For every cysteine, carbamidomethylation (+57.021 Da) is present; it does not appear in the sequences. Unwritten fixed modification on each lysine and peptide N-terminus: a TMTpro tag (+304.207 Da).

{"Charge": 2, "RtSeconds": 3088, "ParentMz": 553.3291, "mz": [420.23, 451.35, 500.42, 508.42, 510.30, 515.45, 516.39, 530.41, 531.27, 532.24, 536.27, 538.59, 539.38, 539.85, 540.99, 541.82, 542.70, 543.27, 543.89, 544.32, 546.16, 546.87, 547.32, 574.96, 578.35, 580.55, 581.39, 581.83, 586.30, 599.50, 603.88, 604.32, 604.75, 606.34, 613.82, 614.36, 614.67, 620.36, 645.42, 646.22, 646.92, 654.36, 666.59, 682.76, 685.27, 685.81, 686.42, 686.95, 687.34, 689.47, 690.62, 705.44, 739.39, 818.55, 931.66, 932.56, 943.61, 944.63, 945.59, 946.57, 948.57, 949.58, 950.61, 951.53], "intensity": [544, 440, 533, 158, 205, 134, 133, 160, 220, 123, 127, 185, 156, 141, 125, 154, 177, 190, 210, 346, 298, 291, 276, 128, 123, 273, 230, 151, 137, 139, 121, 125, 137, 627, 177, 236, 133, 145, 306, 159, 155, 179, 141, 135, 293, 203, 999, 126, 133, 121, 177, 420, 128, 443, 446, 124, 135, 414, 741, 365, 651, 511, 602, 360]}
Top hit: DGEVLLR, 95%
Molecular formula: C42[13C]7H85N11[15N]2O15 | Calculated mass: 1104.6464 Da | Mass error: -2.5 ppm | Cleavages seen: 5 of 6
Annotated peaks: 420.23 (b1), 500.42 (y4), 544.32 (precursor-H2O++), 578.35 (a3), 606.34 (b3), 686.42 (y6), 705.44 (b4), 818.55 (b5), 931.66 (b6), 932.56 (b6 isotope)

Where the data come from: Species sampled: Macaca mulatta. Proteins were subjected to digestion with trypsin. Acquisition instrument: Orbitrap Fusion. Fragment m/z values are accurate only to about 0.5.